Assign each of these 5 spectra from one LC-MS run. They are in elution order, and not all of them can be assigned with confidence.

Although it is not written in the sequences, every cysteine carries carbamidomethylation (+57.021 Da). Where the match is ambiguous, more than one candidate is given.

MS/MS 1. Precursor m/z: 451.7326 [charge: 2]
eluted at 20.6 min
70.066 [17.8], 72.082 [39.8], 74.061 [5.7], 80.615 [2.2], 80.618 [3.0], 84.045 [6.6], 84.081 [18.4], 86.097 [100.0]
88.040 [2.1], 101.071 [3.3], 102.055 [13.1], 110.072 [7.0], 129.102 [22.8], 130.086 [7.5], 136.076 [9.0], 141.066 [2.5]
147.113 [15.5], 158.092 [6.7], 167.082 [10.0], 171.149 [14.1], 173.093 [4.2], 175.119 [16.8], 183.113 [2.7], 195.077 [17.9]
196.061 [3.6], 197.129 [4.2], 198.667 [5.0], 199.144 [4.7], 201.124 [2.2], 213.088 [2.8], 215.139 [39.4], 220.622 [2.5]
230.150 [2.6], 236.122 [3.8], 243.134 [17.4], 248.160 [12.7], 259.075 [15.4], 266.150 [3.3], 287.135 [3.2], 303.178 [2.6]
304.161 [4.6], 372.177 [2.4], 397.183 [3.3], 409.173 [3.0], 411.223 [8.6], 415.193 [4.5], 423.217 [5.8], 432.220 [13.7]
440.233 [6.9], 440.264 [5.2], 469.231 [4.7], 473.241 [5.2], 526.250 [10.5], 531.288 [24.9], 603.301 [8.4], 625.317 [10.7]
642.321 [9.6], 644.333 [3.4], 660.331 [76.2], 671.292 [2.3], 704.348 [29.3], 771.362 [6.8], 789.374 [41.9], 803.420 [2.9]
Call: LEEVQER
Confidence: high
Ion assignments:
70.066 [17.8] ?, 72.082 [39.8] V immonium, 74.061 [5.7] ?, 80.615 [2.2] ?, 80.618 [3.0] ?, 84.045 [6.6] E-H2O immonium, 84.081 [18.4] ?, 86.097 [100.0] L/I immonium
88.040 [2.1] ?, 101.071 [3.3] Q immonium, 102.055 [13.1] E immonium, 110.072 [7.0] ?, 129.102 [22.8] ?, 130.086 [7.5] ?, 136.076 [9.0] ?, 141.066 [2.5] ?
147.113 [15.5] ?, 158.092 [6.7] y1-NH3, 167.082 [10.0] ?, 171.149 [14.1] ?, 173.093 [4.2] ?, 175.119 [16.8] y1, 183.113 [2.7] ?, 195.077 [17.9] ?
196.061 [3.6] ?, 197.129 [4.2] ?, 198.667 [5.0] ?, 199.144 [4.7] ?, 201.124 [2.2] ?, 213.088 [2.8] ?, 215.139 [39.4] a2, 220.622 [2.5] ?
230.150 [2.6] ?, 236.122 [3.8] ?, 243.134 [17.4] b2, 248.160 [12.7] ?, 259.075 [15.4] ?, 266.150 [3.3] y4++, 287.135 [3.2] y2-NH3, 303.178 [2.6] ?
304.161 [4.6] y2, 372.177 [2.4] b3, 397.183 [3.3] ?, 409.173 [3.0] ?, 411.223 [8.6] ?, 415.193 [4.5] y3-NH3, 423.217 [5.8] ?, 432.220 [13.7] y3
440.233 [6.9] ?, 440.264 [5.2] ?, 469.231 [4.7] ?, 473.241 [5.2] ?, 526.250 [10.5] ?, 531.288 [24.9] y4, 603.301 [8.4] ?, 625.317 [10.7] ?
642.321 [9.6] y5-H2O, 644.333 [3.4] ?, 660.331 [76.2] y5, 671.292 [2.3] ?, 704.348 [29.3] ?, 771.362 [6.8] y6-H2O, 789.374 [41.9] y6, 803.420 [2.9] ?

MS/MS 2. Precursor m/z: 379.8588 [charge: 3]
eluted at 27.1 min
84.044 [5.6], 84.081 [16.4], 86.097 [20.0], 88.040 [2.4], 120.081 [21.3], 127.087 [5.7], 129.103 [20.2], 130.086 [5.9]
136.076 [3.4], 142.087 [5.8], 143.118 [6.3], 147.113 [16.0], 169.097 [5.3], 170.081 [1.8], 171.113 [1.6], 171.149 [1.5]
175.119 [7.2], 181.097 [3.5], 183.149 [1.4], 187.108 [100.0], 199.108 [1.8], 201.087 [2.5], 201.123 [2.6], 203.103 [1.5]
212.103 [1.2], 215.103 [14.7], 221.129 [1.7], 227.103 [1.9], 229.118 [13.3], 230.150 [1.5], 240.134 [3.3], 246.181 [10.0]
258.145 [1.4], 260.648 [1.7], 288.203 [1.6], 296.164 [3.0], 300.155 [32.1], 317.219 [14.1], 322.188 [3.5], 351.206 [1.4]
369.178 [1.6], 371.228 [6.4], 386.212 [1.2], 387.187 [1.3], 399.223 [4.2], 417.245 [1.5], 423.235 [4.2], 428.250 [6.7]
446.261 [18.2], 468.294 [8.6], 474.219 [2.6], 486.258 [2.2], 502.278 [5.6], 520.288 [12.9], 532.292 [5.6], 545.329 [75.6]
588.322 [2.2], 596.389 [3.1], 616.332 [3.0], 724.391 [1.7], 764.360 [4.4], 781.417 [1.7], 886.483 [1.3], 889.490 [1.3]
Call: KEEVPNYMK
Confidence: fairly high
Ion assignments:
84.044 [5.6] E-H2O immonium, 84.081 [16.4] K-NH3 immonium, 86.097 [20.0] ?, 88.040 [2.4] ?, 120.081 [21.3] ?, 127.087 [5.7] ?, 129.103 [20.2] y1-H2O, 130.086 [5.9] y1-NH3
136.076 [3.4] Y immonium, 142.087 [5.8] ?, 143.118 [6.3] ?, 147.113 [16.0] y1, 169.097 [5.3] ?, 170.081 [1.8] ?, 171.113 [1.6] ?, 171.149 [1.5] ?
175.119 [7.2] ?, 181.097 [3.5] ?, 183.149 [1.4] ?, 187.108 [100.0] ?, 199.108 [1.8] ?, 201.087 [2.5] ?, 201.123 [2.6] ?, 203.103 [1.5] ?
212.103 [1.2] ?, 215.103 [14.7] ?, 221.129 [1.7] ?, 227.103 [1.9] ?, 229.118 [13.3] ?, 230.150 [1.5] a2, 240.134 [3.3] b2-H2O, 246.181 [10.0] ?
258.145 [1.4] b2, 260.648 [1.7] ?, 288.203 [1.6] ?, 296.164 [3.0] ?, 300.155 [32.1] ?, 317.219 [14.1] ?, 322.188 [3.5] ?, 351.206 [1.4] ?
369.178 [1.6] b3-H2O, 371.228 [6.4] ?, 386.212 [1.2] ?, 387.187 [1.3] b3, 399.223 [4.2] ?, 417.245 [1.5] ?, 423.235 [4.2] ?, 428.250 [6.7] ?
446.261 [18.2] ?, 468.294 [8.6] ?, 474.219 [2.6] ?, 486.258 [2.2] b4, 502.278 [5.6] ?, 520.288 [12.9] ?, 532.292 [5.6] ?, 545.329 [75.6] ?
588.322 [2.2] ?, 596.389 [3.1] ?, 616.332 [3.0] ?, 724.391 [1.7] ?, 764.360 [4.4] ?, 781.417 [1.7] ?, 886.483 [1.3] ?, 889.490 [1.3] ?

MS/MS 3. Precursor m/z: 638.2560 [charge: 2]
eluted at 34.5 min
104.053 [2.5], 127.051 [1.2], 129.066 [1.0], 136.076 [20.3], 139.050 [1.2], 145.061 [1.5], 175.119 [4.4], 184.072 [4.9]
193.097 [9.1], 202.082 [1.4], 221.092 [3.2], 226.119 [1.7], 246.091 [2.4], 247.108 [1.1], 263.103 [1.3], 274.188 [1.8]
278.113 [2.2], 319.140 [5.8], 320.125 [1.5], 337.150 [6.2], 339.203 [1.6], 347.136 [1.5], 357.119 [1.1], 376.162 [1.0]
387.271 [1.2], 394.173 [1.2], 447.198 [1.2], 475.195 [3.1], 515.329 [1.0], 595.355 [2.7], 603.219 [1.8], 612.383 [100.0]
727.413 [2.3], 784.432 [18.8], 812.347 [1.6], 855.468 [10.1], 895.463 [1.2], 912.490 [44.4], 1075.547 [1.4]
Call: MNM[+15.9949]AGMGSAMMK
Confidence: low
Ion assignments:
104.053 [2.5] M immonium, 127.051 [1.2] ?, 129.066 [1.0] ?, 136.076 [20.3] ?, 139.050 [1.2] ?, 145.061 [1.5] ?, 175.119 [4.4] ?, 184.072 [4.9] ?
193.097 [9.1] ?, 202.082 [1.4] ?, 221.092 [3.2] ?, 226.119 [1.7] ?, 246.091 [2.4] b2, 247.108 [1.1] ?, 263.103 [1.3] ?, 274.188 [1.8] ?
278.113 [2.2] ?, 319.140 [5.8] ?, 320.125 [1.5] ?, 337.150 [6.2] ?, 339.203 [1.6] ?, 347.136 [1.5] ?, 357.119 [1.1] ?, 376.162 [1.0] ?
387.271 [1.2] ?, 394.173 [1.2] ?, 447.198 [1.2] ?, 475.195 [3.1] ?, 515.329 [1.0] ?, 595.355 [2.7] ?, 603.219 [1.8] ?, 612.383 [100.0] ?
727.413 [2.3] ?, 784.432 [18.8] ?, 812.347 [1.6] y8, 855.468 [10.1] ?, 895.463 [1.2] ?, 912.490 [44.4] ?, 1075.547 [1.4] ?
Further peaks fit a co-eluting peptide: GSGYGAGDPQLVR [z=2] - b2 145.061, y1 175.119, b3 202.082, y2 274.188, y3 387.271, y4 515.329, y5 612.383, y6 727.413, y7 784.432, y8 855.468, y9 912.490, y10 1075.547

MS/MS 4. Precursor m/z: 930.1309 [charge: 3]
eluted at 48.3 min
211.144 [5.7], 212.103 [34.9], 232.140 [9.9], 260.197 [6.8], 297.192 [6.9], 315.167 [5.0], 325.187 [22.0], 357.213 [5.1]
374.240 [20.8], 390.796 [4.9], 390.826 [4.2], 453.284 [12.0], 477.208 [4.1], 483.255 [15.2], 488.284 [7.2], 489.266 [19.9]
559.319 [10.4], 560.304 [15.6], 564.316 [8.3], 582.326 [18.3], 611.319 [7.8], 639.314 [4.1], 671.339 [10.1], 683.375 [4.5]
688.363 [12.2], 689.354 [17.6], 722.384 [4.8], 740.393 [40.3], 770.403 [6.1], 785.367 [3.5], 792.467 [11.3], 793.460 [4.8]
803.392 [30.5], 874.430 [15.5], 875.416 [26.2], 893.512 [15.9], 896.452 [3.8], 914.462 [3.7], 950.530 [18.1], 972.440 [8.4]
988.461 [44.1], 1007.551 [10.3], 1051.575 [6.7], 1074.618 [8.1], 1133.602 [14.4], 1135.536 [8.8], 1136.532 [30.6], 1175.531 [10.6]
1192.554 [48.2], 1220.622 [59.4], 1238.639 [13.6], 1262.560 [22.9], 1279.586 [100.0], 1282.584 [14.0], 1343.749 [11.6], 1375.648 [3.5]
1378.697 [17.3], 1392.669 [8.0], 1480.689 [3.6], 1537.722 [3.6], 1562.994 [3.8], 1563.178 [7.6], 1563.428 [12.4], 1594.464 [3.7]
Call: SAPNIKEPITGGSGSISGFNADEANNLK
Confidence: high
Ion assignments:
211.144 [5.7] internal PI, 212.103 [34.9] internal PN, 232.140 [9.9] ?, 260.197 [6.8] y2, 297.192 [6.9] ?, 315.167 [5.0] ?, 325.187 [22.0] internal PNI, 357.213 [5.1] y3-NH3
374.240 [20.8] y3, 390.796 [4.9] ?, 390.826 [4.2] ?, 453.284 [12.0] internal PNIK, 477.208 [4.1] ?, 483.255 [15.2] b5, 488.284 [7.2] y4, 489.266 [19.9] ?
559.319 [10.4] y5, 560.304 [15.6] ?, 564.316 [8.3] ?, 582.326 [18.3] internal PNIKE, 611.319 [7.8] ?, 639.314 [4.1] ?, 671.339 [10.1] y6-NH3, 683.375 [4.5] ?
688.363 [12.2] y6, 689.354 [17.6] ?, 722.384 [4.8] b7-H2O, 740.393 [40.3] b7, 770.403 [6.1] ?, 785.367 [3.5] y7-H2O, 792.467 [11.3] ?, 793.460 [4.8] ?
803.392 [30.5] y7, 874.430 [15.5] y8, 875.416 [26.2] ?, 893.512 [15.9] ?, 896.452 [3.8] ?, 914.462 [3.7] ?, 950.530 [18.1] b9, 972.440 [8.4] ?
988.461 [44.1] y9, 1007.551 [10.3] ?, 1051.575 [6.7] b10, 1074.618 [8.1] ?, 1133.602 [14.4] ?, 1135.536 [8.8] y10, 1136.532 [30.6] ?, 1175.531 [10.6] y11-NH3
1192.554 [48.2] y11, 1220.622 [59.4] ?, 1238.639 [13.6] ?, 1262.560 [22.9] y12-NH3, 1279.586 [100.0] y12, 1282.584 [14.0] ?, 1343.749 [11.6] ?, 1375.648 [3.5] y13-NH3
1378.697 [17.3] b15-H2O, 1392.669 [8.0] y13, 1480.689 [3.6] ?, 1537.722 [3.6] ?, 1562.994 [3.8] ?, 1563.178 [7.6] ?, 1563.428 [12.4] ?, 1594.464 [3.7] ?

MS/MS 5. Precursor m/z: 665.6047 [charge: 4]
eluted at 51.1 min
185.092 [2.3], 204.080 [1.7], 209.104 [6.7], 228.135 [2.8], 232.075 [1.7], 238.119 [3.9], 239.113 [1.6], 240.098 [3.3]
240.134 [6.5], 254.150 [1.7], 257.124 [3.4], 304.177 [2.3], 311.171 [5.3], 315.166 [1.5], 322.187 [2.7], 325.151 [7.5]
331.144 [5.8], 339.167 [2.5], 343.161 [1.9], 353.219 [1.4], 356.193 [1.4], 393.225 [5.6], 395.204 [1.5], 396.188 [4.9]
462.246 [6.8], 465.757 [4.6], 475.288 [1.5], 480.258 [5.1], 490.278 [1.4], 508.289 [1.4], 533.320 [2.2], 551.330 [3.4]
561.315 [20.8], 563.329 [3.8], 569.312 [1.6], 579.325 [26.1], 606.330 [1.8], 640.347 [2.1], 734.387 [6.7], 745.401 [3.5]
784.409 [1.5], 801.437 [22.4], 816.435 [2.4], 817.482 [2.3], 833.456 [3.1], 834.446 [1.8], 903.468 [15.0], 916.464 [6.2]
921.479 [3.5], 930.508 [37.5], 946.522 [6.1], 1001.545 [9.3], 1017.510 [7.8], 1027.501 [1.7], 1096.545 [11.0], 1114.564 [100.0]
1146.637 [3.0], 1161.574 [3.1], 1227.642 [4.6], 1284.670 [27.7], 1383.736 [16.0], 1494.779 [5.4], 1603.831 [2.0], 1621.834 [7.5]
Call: HALASVPSASVQQVGLPTDHTFQIR
Confidence: high
Ion assignments:
185.092 [2.3] internal PS, 204.080 [1.7] ?, 209.104 [6.7] b2, 228.135 [2.8] internal VQ, 232.075 [1.7] ?, 238.119 [3.9] ?, 239.113 [1.6] internal HT, 240.098 [3.3] ?
240.134 [6.5] ?, 254.150 [1.7] ?, 257.124 [3.4] internal QQ, 304.177 [2.3] b3-H2O, 311.171 [5.3] ?, 315.166 [1.5] internal SVQ, 322.187 [2.7] b3, 325.151 [7.5] ?
331.144 [5.8] ?, 339.167 [2.5] ?, 343.161 [1.9] internal PSAS, 353.219 [1.4] ?, 356.193 [1.4] internal VQQ, 393.225 [5.6] b4, 395.204 [1.5] ?, 396.188 [4.9] ?
462.246 [6.8] b5-H2O, 465.757 [4.6] ?, 475.288 [1.5] ?, 480.258 [5.1] b5, 490.278 [1.4] ?, 508.289 [1.4] ?, 533.320 [2.2] ?, 551.330 [3.4] a6
561.315 [20.8] b6-H2O, 563.329 [3.8] y4, 569.312 [1.6] ?, 579.325 [26.1] b6, 606.330 [1.8] ?, 640.347 [2.1] ?, 734.387 [6.7] ?, 745.401 [3.5] b8-H2O
784.409 [1.5] y6-NH3, 801.437 [22.4] y6, 816.435 [2.4] b9-H2O, 817.482 [2.3] ?, 833.456 [3.1] ?, 834.446 [1.8] b9, 903.468 [15.0] b10-H2O, 916.464 [6.2] y7
921.479 [3.5] b10, 930.508 [37.5] ?, 946.522 [6.1] ?, 1001.545 [9.3] ?, 1017.510 [7.8] y8, 1027.501 [1.7] ?, 1096.545 [11.0] y9-H2O, 1114.564 [100.0] y9
1146.637 [3.0] ?, 1161.574 [3.1] ?, 1227.642 [4.6] y10, 1284.670 [27.7] y11, 1383.736 [16.0] y12, 1494.779 [5.4] y13-NH3, 1603.831 [2.0] ?, 1621.834 [7.5] y14-H2O

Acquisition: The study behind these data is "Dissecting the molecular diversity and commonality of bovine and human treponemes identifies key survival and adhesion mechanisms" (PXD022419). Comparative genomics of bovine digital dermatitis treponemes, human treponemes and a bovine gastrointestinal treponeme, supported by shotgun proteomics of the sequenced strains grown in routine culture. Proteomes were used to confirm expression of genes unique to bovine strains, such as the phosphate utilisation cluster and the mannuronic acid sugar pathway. Conditions of this sample: organism: Treponema phagedenis; material: cell pellet. Cleaved with trypsin. Analysis was carried out on Q Exactive.